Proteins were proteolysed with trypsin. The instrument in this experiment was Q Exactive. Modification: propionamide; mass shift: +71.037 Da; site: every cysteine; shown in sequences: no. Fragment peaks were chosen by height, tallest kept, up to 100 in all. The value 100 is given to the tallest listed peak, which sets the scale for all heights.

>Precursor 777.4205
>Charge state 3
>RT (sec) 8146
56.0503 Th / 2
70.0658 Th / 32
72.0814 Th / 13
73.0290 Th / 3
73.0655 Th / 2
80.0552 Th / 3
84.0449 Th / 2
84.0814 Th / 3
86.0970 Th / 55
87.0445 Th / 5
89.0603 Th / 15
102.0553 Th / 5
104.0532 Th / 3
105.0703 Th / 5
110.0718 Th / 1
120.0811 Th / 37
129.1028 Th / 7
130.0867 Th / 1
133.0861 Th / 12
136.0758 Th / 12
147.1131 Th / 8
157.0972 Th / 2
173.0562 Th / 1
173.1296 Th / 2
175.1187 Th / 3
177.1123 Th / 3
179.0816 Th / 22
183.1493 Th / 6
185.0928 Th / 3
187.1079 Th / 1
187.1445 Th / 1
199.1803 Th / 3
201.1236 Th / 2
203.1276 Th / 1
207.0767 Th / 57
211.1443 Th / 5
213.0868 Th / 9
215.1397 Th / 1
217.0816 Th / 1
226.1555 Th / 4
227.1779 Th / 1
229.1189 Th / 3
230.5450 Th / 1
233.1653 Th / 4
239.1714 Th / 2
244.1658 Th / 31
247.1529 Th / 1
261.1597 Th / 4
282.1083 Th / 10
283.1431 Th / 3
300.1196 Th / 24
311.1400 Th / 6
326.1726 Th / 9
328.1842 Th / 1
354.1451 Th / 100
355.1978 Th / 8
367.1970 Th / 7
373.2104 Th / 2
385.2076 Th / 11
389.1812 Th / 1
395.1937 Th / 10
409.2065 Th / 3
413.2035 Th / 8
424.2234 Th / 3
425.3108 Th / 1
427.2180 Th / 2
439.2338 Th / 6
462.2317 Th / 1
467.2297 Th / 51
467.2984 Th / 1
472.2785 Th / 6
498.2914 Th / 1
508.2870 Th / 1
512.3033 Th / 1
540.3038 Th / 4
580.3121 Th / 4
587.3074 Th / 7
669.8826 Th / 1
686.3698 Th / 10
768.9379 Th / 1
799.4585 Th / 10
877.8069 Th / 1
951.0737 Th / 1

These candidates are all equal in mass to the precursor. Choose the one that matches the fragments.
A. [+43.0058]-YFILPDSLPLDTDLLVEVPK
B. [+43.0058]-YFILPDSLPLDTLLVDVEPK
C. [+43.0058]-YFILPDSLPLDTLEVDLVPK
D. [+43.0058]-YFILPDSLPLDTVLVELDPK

B

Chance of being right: 0.90
Fragment annotation: {"P immonium": 70.0658, "V immonium": 72.0814, "E-H2O immonium": 84.0449, "K-NH3 immonium": 84.0814, "L/I immonium": 86.0970, "E immonium": 102.0553, "F immonium": 120.0811, "y1-H2O": 129.1028, "y1-NH3": 130.0867, "Y immonium": 136.0758, "y1": 147.1131, "int SL-CO": 173.1296, "a1": 179.0816, "int LP-CO": 183.1493, "int PD-CO": 185.0928, "y3^2": 187.1079, "int TL-CO": 187.1445, "int IL-CO": 199.1803, "int SL": 201.1236, "b1": 207.0767, "int LP": 211.1443, "int PD": 213.0868, "int TL": 215.1397, "int DT": 217.0816, "y2-H2O": 226.1555, "int IL": 227.1779, "int LD": 229.1189, "int FI-CO": 233.1653, "y2": 244.1658, "int FI": 261.1597, "int PDS-H2O": 282.1083, "int PDS": 300.1196, "int LPD": 326.1726, "b2": 354.1451, "y3-H2O": 355.1978, "y3": 373.2104, "int LPDS": 413.2035, "int PLDT": 427.2180, "a3": 439.2338, "b3": 467.2297, "y4": 472.2785, "y9-H2O^2": 498.2914, "int PLDTL": 540.3038, "b4": 580.3121, "y5": 587.3074, "y12^2": 669.8826, "y6": 686.3698, "y7": 799.4585}